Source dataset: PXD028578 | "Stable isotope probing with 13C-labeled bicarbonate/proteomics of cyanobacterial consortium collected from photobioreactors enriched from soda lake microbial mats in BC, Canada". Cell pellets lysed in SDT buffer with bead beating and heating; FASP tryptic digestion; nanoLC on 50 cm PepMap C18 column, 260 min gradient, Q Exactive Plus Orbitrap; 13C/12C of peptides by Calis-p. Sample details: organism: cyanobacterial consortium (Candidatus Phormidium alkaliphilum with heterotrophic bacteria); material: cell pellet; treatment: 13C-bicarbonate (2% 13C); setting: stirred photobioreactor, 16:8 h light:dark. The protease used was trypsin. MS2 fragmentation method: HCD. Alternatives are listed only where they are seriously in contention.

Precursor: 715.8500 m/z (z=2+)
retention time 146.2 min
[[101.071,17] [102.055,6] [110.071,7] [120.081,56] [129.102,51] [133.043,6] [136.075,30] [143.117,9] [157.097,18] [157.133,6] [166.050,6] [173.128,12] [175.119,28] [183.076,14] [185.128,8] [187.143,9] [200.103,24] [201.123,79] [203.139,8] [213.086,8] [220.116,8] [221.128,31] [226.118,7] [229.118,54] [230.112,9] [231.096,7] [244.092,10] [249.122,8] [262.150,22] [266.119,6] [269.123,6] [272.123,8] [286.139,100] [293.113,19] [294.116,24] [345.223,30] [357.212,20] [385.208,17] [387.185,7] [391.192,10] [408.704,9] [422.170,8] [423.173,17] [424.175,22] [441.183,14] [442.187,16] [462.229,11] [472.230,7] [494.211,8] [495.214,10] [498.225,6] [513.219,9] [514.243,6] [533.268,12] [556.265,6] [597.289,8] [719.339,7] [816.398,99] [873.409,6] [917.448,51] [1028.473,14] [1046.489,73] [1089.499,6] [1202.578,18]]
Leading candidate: DLGVETPWAAESR
Certainty: high
Modifications: none | Formula: C62H95N17O22 | Theoretical neutral mass: 1429.6838 Da | Precursor mass error: +1.2 ppm | Share of listed intensity explained: 59% | Bonds covered: 11 of 12 | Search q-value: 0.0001 | Neutral mass: 1429.685 Da | Order taken from the database: D1-L2
Matched peaks: {"E immonium": 102.055, "int(GV-28)": 129.102, "int(GV)": 157.097, "y(1)": 175.119, "a(2)": 201.123, "int(ET-18)": 213.086, "b(2)": 229.118, "int(ET)": 231.096, "y(2)": 262.150, "int(AAE)": 272.123, "b(3)": 286.139, "a(4)": 357.212, "b(4)": 385.208, "int(GVET)": 387.185, "y(3)": 391.192, "y(7)(2+)": 408.704, "y(4)": 462.229, "y(5)": 533.268, "b(6)-18": 597.289, "y(6)": 719.339, "y(7)": 816.398, "y(8)": 917.448, "y(9)-18": 1028.473, "y(9)": 1046.489, "y(11)": 1202.578}